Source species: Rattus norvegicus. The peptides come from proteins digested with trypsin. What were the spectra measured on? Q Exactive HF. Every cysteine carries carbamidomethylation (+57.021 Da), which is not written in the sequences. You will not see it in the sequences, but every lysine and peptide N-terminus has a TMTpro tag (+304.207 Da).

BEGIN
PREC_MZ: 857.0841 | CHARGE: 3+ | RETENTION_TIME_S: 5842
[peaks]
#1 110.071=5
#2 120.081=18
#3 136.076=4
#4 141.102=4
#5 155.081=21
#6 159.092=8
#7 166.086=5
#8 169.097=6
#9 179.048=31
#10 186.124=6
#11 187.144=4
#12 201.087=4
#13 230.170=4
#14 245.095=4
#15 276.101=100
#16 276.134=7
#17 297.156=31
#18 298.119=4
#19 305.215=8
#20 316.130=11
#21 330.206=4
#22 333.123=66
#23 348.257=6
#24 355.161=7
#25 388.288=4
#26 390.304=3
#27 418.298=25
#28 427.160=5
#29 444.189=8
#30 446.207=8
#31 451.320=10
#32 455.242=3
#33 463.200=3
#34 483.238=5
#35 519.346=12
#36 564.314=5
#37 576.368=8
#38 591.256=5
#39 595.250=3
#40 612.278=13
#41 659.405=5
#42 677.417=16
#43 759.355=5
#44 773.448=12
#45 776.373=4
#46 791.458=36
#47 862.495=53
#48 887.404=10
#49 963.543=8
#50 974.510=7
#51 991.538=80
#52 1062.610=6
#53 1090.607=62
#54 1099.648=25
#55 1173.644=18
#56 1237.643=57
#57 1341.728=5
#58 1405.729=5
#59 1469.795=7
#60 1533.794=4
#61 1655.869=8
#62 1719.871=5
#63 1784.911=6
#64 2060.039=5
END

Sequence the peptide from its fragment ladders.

The precursor m/z of 857.0841 at charge 3+ translates to a neutral mass of 2568.230 Da.

For the y series, read from the C-terminus and start from water plus a proton (19.018):
y1 179.048: +160.030 = C(+57.02)
y2 276.101: +97.053 = P
y3 333.123: +57.022 = G
y4 446.207: +113.084 = L/I
Taking the last y ion from MH+ leaves 2123.03 = a gap (residues unknown)

b ladder (N-terminus first), start = proton (1.007):
b1 418.298: +417.291 = L/I with the terminal +304.21
b2 519.346: +101.048 = T
b3 576.368: +57.022 = G
b4 677.417: +101.049 = T
b5 791.458: +114.041 = N
b6 862.495: +71.037 = A
b7 991.538: +129.043 = E
b8 1090.607: +99.069 = V
b9 1237.643: +147.036 = M(+15.99)
b11 1405.729: +168.086 = a mass that would fit A + P
b12 1533.794: +128.065 = Q
b13 1719.871: +186.077 = W

From b 1719.871, y 446.207 and the neutral mass: 404.17 = a gap (residues unknown)

That gives LTGTNAEVM[Oxidation](168.086 Da)QW(404.17 Da)LGPC; these steps do not settle the rest. Leu and Ile weigh the same, so both are written L.

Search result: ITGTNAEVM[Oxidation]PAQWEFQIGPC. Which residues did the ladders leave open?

- PA: calculated 168.090, observed 168.086
- EFQ: calculated 404.170, observed 404.17
Calculated mass 2568.231 Da; observed 2568.230 Da.

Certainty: 0.99
Marked peaks:
120.081 → Imm-F
141.102 → int(PA-28)
155.081 → int(GP)
159.092 → Imm-W
169.097 → int(PA)
179.048 → y1
201.087 → int(AE)
245.095 → int(M[Oxidation]P)
276.101 → y2
276.134 → int(FQ)
297.156 → int(PAQ)
298.119 → int(WE-18)
305.215 → intact tag
316.130 → int(WE)
333.123 → y3
390.304 → a1
418.298 → b1
444.189 → int(QWE)
446.207 → y4
463.200 → int(WEF)
483.238 → int(PAQW)
519.346 → b2
576.368 → b3
591.256 → int(QWEF)
612.278 → int(PAQWE)
659.405 → b4-18
677.417 → b4
773.448 → b5-18
791.458 → b5
862.495 → b6
963.543 → a7
974.510 → b7-17
991.538 → b7
1062.610 → a8
1090.607 → b8
1173.644 → b9-64
1237.643 → b9
1341.728 → b11-64
1405.729 → b11
1469.795 → b12-64
1533.794 → b12
1655.869 → b13-64
1719.871 → b13
1784.911 → b14-64
2060.039 → b16-64